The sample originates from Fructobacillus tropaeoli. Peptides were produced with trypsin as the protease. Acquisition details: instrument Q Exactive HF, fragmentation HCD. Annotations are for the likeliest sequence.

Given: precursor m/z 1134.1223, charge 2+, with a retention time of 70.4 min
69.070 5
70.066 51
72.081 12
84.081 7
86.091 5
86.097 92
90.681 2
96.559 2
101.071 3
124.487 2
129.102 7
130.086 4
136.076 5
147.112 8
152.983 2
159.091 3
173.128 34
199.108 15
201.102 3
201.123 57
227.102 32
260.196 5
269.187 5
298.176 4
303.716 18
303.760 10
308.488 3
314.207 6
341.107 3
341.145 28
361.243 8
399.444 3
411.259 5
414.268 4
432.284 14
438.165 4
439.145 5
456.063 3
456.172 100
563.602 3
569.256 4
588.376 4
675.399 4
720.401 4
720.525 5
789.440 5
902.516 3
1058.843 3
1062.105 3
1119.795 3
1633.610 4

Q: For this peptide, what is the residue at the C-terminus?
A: K, lysine.

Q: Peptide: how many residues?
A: Length: 21 residues.

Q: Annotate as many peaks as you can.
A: 147.11 -> y1, 260.20 -> y2, 361.24 -> y3, 432.28 -> y4, 588.38 -> y6, 675.40 -> y7, 789.44 -> y8, 902.52 -> y9, 201.12 -> b2, 314.21 -> b3, 411.26 -> b4, 129.10 -> y1-H2O, 130.09 -> y1-NH3, 414.27 -> y4-H2O, 173.13 -> a2, 199.11 -> int(PE-CO), 227.10 -> int(PE), 298.18 -> int(PSL), 341.15 -> int(PEN), 456.17 -> int(PEND), 70.07 -> imm. P, 72.08 -> imm. V, 84.08 -> imm. K-NH3, 86.10 -> imm. L/I, 159.09 -> imm. W

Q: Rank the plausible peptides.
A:
* SLIPENDPSLLWINSGVATLK: 0.99

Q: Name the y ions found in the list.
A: y1, y2, y3, y4, y6, y7, y8 and y9.

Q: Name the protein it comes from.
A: Alanine--tRNA ligase (alaS, A0ABM9MYZ5), residues 29 to 49.

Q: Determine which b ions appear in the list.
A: b2, b3 and b4.